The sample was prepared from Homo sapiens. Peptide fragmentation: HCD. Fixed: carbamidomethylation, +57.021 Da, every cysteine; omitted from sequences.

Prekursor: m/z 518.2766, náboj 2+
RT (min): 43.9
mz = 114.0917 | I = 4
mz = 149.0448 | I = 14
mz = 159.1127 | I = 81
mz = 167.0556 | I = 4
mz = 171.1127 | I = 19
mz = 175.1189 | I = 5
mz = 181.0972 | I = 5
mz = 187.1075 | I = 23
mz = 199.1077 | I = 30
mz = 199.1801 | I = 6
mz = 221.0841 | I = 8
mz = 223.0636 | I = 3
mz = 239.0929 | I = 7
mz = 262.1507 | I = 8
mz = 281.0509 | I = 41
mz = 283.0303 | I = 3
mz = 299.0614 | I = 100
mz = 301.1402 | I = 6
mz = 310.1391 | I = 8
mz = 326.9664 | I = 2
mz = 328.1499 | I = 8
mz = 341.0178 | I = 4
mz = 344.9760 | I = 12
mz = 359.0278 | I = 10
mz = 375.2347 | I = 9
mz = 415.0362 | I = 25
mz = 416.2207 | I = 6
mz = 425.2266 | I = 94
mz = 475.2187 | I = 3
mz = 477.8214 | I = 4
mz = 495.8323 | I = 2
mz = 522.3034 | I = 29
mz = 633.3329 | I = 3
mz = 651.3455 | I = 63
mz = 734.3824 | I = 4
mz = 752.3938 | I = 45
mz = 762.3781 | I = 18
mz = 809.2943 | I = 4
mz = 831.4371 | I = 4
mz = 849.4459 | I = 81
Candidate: SVPTEFLSR
Confidence in the match: 99%
Also possible: none close
Mods: none; Molecular formula: C46H74N12O15; Error: -1.0 ppm; Share of listed intensity explained: 65%; Organism: Homo sapiens; Observed mass: 1034.539 Da; Stretches of unproven order: S1-V2
What each peak is: 175.1189 (y1), 262.1507 (y2), 375.2347 (y3), 522.3034 (y4), 651.3455 (y5), 752.3938 (y6), 849.4459 (y7), 425.2266 (y7 2+), 187.1075 (b2), 633.3329 (y5-H2O), 734.3824 (y6-H2O), 831.4371 (y7-H2O), 416.2207 (y7-H2O 2+), 159.1127 (a2), 171.1127 (PT-CO internal), 181.0972 (PT-H2O internal), 199.1077 (PT internal), 310.1391 (PTE-H2O internal), 328.1499 (PTE internal), 475.2187 (PTEF internal)